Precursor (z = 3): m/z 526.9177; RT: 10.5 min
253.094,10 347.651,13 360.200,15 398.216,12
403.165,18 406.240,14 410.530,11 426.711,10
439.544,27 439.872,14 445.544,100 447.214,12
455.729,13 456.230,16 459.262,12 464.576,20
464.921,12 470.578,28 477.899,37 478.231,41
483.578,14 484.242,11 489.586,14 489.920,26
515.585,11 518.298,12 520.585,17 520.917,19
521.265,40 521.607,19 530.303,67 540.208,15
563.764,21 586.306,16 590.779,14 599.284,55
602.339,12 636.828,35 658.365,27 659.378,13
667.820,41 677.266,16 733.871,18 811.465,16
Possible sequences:
- FPHATDDHQAVNAR 99%
Modified residues: none
Elemental formula: C67H99N23O22
Share of listed intensity explained: 48%
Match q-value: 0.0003
Source protein: UDP-N-acetylglucosamine--N-acetylmuramyl-(pentapeptide) pyrophosphoryl-undecaprenol N-acetylglucosamine transferase (murG, Q1D0T0)
Taxon: Myxococcus xanthus
Measured neutral mass: 1577.731 Da
Peptide ends: one end was not made by the enzyme
Stretches of unproven order: T5-D6, N12-R14
Identified fragments: 360.200 [y3] | 459.262 [y4] | 530.303 [y5] | 658.365 [y6] | 398.216 [y7++] | 455.729 [y8++] | 563.764 [y10++] | 599.284 [y11++] | 667.820 [y12++] | 445.544 [y12+++] | 477.899 [y13+++] | 447.214 [y8-NH3++] | 520.917 [p-H2O+++] | 478.231 [y13+++ 13C]

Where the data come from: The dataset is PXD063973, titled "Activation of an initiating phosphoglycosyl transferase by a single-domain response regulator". Origin (species): Myxococcus xanthus DK 1622. Conditions of this sample: strain: DK1622 background; material: cells. Cleaved with trypsin. Peptides were fragmented with HCD and the spectra were recorded on Orbitrap Exploris 480.